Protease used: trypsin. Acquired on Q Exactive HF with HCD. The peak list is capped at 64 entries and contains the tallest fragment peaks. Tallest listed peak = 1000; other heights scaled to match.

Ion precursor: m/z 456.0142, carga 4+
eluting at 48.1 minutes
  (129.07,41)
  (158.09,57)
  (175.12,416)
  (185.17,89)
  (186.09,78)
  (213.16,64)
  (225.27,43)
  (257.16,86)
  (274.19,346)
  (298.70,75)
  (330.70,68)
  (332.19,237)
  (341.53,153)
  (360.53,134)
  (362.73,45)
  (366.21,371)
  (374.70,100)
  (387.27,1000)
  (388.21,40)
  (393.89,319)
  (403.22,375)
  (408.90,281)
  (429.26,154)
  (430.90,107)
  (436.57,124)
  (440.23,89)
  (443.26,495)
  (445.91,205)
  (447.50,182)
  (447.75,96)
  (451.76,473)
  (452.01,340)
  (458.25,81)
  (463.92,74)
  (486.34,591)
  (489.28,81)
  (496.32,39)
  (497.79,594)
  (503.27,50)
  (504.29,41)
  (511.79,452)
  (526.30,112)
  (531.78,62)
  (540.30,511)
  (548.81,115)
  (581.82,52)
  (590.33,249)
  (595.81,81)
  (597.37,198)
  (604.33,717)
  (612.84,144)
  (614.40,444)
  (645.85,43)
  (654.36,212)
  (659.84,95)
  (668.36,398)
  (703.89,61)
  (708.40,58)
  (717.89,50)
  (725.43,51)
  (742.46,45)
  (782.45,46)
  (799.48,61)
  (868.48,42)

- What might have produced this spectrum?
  {"RVTFRPQHGQQVLVR": 0.99}

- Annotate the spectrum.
  158.09 -> y1-17 | 175.12 -> y1 | 185.17 -> int. VL-28 | 186.09 -> int. GQ | 213.16 -> int. VL | 257.16 -> y2-17 | 274.19 -> y2 | 330.70 -> b5^2+ | 341.53 -> b8^3+ | 360.53 -> b9^3+ | 387.27 -> y3 | 403.22 -> b10^3+ | 443.26 -> b7^2+ | 445.91 -> b11^3+ | 451.76 -> parent-17^4+ | 452.01 -> parent-17^4+ M+1 | 486.34 -> y4 | 503.27 -> b8-17^2+ | 504.29 -> b4 | 511.79 -> b8^2+ | 531.78 -> b9-17^2+ | 540.30 -> b9^2+ | 595.81 -> b10-17^2+ | 597.37 -> y5-17 | 604.33 -> b10^2+ | 614.40 -> y5 | 659.84 -> b11-17^2+ | 668.36 -> b11^2+ | 717.89 -> b12^2+ | 725.43 -> y6-17 | 742.46 -> y6 | 782.45 -> y7-17 | 799.48 -> y7 | 868.48 -> b7-17

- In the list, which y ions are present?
  y1, y2, y3, y4, y5, y6 and y7.